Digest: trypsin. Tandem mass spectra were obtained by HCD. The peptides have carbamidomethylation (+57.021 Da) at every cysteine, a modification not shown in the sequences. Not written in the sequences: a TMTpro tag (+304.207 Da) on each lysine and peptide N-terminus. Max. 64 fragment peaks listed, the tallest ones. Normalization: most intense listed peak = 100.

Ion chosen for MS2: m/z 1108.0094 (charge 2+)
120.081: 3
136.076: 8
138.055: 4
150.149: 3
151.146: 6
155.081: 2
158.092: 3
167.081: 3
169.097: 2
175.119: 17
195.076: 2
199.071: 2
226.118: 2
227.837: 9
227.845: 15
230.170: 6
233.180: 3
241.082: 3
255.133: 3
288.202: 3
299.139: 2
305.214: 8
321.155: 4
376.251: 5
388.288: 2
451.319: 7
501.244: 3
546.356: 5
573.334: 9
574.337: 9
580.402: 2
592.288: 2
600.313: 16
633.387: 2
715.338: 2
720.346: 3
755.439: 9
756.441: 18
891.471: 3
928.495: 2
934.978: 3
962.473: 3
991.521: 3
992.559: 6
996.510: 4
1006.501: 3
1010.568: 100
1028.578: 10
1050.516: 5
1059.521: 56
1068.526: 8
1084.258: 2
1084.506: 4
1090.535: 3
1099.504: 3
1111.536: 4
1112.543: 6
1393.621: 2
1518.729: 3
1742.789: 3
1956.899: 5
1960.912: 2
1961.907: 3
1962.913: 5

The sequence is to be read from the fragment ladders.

The precursor at m/z 1108.0094, charge 2+, has a neutral mass of 2214.004 Da.

y ions in order from the C-terminus, measured from water plus a proton (19.018):
y1 175.119: +156.101 = R
y3 501.244: +326.125 = perhaps Y + Y
y4 600.313: +99.069 = V
y5 715.338: +115.025 = D
From the last y ion to the whole peptide (MH+): 1499.67 = a gap (residues unknown)

b ladder (N-terminus first), start = proton (1.007):
b1 376.251: +375.244 = A with the terminal +304.21
b3 546.356: +170.105 = a mass that would fit A + V, or G + L/I
b4 633.387: +87.031 = S
b6 891.471: +258.084 = perhaps E + E
b7 1006.501: +115.030 = D

b 1006.501 plus y 715.338 differs from the neutral mass plus two protons by 494.18 = a gap (residues unknown)

What the steps support is A{170.105}S{258.084}D{494.18}DV{326.125}R; they leave the rest open.

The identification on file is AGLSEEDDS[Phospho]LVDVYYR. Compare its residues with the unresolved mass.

GL weighs 170.106, for the gap of 170.105.
EE weighs 258.085, for the gap of 258.084.
DS[Phospho]LV weighs 494.178, for the gap of 494.18.
YY weighs 326.127, for the gap of 326.125.
The whole peptide comes to 2214.005 Da, against 2214.004 measured.

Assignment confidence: 0.99
Assigned peaks:
mz,ion
175.12,y1 +R
501.24,y3 +YY
600.31,y4 +V
715.34,y5 +D
376.25,b1 +A
546.36,b3 +GL
633.39,b4 +S
891.47,b6 +EE
1006.50,b7 +D
158.09,y1-NH3
321.16,y2-NH3
996.51,y8-H3PO4
1111.54,y9-H3PO4
1099.50,p-NH3^2
136.08,imm. Y
305.21,whole tag